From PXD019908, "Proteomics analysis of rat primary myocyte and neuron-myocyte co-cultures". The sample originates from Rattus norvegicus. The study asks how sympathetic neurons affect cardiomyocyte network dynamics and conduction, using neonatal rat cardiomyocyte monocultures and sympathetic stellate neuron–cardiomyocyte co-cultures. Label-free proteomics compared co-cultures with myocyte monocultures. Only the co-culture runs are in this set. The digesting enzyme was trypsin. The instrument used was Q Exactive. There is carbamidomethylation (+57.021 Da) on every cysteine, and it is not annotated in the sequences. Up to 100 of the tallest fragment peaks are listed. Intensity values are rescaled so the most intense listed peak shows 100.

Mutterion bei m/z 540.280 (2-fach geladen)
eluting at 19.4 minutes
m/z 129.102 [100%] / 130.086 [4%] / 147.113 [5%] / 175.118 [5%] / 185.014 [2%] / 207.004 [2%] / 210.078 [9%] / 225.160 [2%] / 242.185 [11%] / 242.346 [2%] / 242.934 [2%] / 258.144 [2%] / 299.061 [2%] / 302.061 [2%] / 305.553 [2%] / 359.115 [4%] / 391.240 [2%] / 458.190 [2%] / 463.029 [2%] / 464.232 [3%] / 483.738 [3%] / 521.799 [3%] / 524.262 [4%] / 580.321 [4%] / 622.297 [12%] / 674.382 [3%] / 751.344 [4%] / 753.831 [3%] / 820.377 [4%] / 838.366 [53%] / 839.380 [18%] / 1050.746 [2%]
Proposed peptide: LKSEGTTSEK
Assignment confidence: 0.99
Other possibilities: nothing close
Modified residues: none; Monoisotopic mass: 1078.5506 Da; Intensity explained: 71%; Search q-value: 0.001; Source protein: Myb-binding protein 1A (Mybbp1a, O35821); Species: Rattus norvegicus; Precursor neutral mass: 1078.545 Da; Order taken from the database: T7-E9
Matched peaks: {"129.10": "y1-H2O", "838.37": "y8", "622.30": "y6", "242.19": "b2", "147.11": "y1", "130.09": "y1-NH3", "751.34": "y7", "464.23": "y4", "483.74": "y9²⁺", "258.14": "b5²⁺", "225.16": "b2-NH3"}